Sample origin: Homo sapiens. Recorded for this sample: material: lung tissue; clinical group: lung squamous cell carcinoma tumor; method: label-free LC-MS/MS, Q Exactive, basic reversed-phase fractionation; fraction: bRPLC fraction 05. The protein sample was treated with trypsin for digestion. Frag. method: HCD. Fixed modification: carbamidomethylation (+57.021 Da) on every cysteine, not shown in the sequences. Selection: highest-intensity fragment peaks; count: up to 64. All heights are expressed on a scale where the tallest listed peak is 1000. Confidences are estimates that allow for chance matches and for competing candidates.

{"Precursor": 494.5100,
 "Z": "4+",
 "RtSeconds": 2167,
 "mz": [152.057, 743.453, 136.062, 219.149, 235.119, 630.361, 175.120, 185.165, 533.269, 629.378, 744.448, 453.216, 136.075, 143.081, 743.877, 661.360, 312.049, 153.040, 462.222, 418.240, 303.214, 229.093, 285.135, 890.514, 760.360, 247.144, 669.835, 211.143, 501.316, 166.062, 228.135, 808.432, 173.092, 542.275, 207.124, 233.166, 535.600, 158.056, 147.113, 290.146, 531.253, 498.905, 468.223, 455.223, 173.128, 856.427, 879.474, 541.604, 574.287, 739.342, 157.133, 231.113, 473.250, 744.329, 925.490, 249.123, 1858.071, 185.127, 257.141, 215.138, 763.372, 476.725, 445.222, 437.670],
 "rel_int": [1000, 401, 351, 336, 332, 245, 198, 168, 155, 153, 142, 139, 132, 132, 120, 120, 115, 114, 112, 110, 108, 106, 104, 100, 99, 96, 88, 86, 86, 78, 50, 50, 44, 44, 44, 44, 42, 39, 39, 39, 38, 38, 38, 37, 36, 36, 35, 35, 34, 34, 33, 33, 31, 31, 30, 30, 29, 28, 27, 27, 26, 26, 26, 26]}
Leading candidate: [+43.0058]-VIPHFTATADAFKDDRK (confidence 0.90)
Modifications: carbamylation on the N-terminus
Chemical formula: C88H135N25O27
Share of listed intensity explained: 13%
Cleavages seen: 10 of 16
From protein: Protein disulfide-isomerase A5 (PDIA5, Q14554)
Position in protein: 432-448
Taxon: Homo sapiens
Order not fixed by the main ion series: I2-P3, H4-F5, T6-D10
Marked peaks: 533.269: y4; 143.081: b1; 661.360: y5; 418.240: y3; 303.214: y2; 669.835: y12++; 808.432: y6; 147.113: y1; 879.474: y7; 541.604: y14+++